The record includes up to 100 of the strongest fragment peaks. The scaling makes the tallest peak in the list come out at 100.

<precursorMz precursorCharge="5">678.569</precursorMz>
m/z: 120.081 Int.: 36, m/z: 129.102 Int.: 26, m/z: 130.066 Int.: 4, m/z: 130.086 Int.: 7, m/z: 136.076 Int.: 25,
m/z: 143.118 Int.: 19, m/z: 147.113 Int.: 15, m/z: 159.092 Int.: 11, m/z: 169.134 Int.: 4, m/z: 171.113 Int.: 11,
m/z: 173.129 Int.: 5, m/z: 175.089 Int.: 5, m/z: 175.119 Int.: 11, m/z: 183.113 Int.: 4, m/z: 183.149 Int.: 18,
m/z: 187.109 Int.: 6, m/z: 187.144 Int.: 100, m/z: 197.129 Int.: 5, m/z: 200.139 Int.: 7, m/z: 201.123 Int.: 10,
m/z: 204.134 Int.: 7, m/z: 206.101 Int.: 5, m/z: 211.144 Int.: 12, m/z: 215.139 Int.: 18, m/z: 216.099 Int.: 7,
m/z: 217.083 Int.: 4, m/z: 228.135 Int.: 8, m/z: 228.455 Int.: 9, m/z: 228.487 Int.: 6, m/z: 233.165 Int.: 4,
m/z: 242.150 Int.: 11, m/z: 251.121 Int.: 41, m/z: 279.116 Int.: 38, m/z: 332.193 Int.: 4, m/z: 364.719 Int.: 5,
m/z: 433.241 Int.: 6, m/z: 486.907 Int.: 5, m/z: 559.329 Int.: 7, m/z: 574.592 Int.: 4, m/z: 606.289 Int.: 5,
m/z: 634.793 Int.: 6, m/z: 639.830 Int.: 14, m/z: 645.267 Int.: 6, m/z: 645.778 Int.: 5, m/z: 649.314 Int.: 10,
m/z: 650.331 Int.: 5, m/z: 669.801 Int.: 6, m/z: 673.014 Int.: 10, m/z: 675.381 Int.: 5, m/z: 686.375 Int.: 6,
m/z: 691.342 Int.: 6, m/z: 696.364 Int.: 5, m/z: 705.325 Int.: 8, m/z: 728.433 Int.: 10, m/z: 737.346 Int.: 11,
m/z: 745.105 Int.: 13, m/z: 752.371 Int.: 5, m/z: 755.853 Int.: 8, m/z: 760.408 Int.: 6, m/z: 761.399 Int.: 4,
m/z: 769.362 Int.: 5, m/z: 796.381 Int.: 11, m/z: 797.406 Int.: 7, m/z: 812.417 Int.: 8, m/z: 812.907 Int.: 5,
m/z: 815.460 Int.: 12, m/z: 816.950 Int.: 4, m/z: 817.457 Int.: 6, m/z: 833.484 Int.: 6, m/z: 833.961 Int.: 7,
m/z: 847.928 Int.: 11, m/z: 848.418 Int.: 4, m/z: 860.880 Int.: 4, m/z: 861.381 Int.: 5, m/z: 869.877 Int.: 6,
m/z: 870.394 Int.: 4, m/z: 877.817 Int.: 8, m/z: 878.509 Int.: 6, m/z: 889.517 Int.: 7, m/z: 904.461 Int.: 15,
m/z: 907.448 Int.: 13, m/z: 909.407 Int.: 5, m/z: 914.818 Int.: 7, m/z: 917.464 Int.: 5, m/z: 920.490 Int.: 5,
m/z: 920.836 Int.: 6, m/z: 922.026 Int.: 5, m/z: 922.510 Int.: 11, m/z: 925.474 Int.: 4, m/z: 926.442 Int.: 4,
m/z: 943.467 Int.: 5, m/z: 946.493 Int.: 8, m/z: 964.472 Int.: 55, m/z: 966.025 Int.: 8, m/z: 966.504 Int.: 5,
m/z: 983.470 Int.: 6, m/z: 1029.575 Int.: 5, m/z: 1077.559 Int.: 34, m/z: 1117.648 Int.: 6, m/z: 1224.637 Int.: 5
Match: LSQMAVQGLQQFKSPLLQLPHIEEDNLRR
Est. probability: 90%
Other possibilities: none
Chemical formula: C149H246N44O44S
Theoretical neutral mass: 3387.8085 Da
Explained intensity: 13%
Bonds covered: 10 of 28
Neutral mass: 3387.809 Da
Stretches of unproven order: L1-S2, Q3-V6, G8-F12, K13-S14, P15-L16, P20-R28
Ion assignments: imm F at 120.081, a2 at 173.129, y1 at 175.119, b2-H2O at 183.113, b2 at 201.123, y10++ at 639.830, y11++ at 696.364, y12++ at 760.408, b8-H2O at 797.406, y13++ at 816.950, y13++ M+1 at 817.457, y22+++ at 877.817, y23+++ at 920.490, y15++ at 922.026, y17++ at 1029.575

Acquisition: Organism: Homo sapiens. Experimental condition: strain: HEK-293T; material: nuclear extract; extract: mNeonGreen-Trap immunoprecipitation. Digestion protease: trypsin. Spectra from Orbitrap Exploris 480, fragmentation method HCD.